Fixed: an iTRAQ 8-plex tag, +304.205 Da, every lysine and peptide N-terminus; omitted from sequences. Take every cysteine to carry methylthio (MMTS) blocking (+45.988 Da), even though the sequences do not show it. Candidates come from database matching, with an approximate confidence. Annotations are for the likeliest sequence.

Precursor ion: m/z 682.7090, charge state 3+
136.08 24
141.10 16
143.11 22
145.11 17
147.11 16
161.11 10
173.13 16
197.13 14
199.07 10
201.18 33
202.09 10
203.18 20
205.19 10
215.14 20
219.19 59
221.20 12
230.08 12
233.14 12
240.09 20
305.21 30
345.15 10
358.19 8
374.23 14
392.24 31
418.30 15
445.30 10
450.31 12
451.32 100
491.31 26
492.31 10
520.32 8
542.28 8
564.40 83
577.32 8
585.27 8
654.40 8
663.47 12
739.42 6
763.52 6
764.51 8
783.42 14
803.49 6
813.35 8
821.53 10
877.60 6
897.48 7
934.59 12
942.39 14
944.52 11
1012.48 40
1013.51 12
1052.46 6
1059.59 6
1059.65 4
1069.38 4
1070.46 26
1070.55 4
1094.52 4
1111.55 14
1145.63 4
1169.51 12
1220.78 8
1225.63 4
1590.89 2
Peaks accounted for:
451.32  y1+ +K
564.40  y2+ +L
663.47  y3+ +V
764.51  y4+ +T
877.60  y5+ +L
392.24  b1+ +S
577.32  b3+ +QG
813.35  b5+ +CS
942.39  b6+ +E
1070.46  b7+ +Q
1169.51  b8+ +V
1052.46  b7-H2O+
492.31  a2+
305.21  intact tag
Suggested sequence: SQGCSEQVLTVLK
Estimated probability: 99%
Molecular formula: C73[13C]14H152N22[15N]2O27S2 | Intensity explained: 35% | Bonds covered: 10 of 12 | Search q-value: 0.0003 | Protein match: DNA-dependent protein kinase catalytic subunit (PRKDC, P78527) | Observed mass: 2045.105 Da | Residues the ladder does not order: Q2-G3, C4-S5

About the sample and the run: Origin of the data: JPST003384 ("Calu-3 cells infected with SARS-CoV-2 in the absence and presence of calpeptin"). This sample is of Homo sapiens origin. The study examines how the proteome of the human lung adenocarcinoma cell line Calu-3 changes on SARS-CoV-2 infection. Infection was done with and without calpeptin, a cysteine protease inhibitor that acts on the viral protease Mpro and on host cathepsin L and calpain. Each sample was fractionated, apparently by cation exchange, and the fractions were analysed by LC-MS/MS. Recorded for this sample: strain: Calu-3; material: cells. Digestion enzyme: trypsin. Mass spectrometer used: TripleTOF 5600.